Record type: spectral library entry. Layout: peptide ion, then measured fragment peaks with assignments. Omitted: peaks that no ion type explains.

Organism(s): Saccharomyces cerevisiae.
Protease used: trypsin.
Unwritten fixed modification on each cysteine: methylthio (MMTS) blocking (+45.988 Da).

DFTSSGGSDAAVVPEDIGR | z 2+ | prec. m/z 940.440
120.081 8 imm(F)
202.084 5 internal-SGG
232.142 5 y2
235.109 8 a2
263.103 8 b2
345.225 12 y3
357.178 10 internal-DAAV
364.152 5 b3
686.350 100 y6
785.419 38 y7
884.493 20 y8
955.529 14 y9
978.385 5 b11-H2O
1026.566 13 y10
1141.589 9 y11
1228.629 8 y12
1285.655 9 y13
1342.661 14 y14
1429.707 7 y15
1516.730 6 y16
Confidence: very strong, 99%

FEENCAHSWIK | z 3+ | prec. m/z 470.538
102.055 9 imm(E)
110.072 14 imm(H)
120.081 100 imm(F)
129.103 20 y1-H2O
130.087 15 y1-NH3
147.113 20 y1
159.093 2 imm(W)
225.100 2 internal-HS
226.084 3 internal-EN-H2O
244.094 2 internal-EN
249.125 17 a2
260.199 4 y2
277.120 5 b2
335.689 2 y5^2+
446.279 2 y3
502.731 2 y8^2+
533.310 6 y4
558.244 5 y9-H2O^2+
567.249 2 y9^2+
622.770 3 y10-H2O^2+
670.370 6 y5
741.405 5 y6
890.411 3 y7
1004.447 3 y8
Confidence: very strong, 99%

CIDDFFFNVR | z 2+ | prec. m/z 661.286
120.081 56 imm(F)
122.010 5 a1
175.120 14 y1
235.094 100 a2
263.091 13 b2
388.230 5 y3
535.303 20 y4
682.368 25 y5
829.438 25 y6
944.467 22 y7
1059.493 61 y8
Confidence: very strong, 99%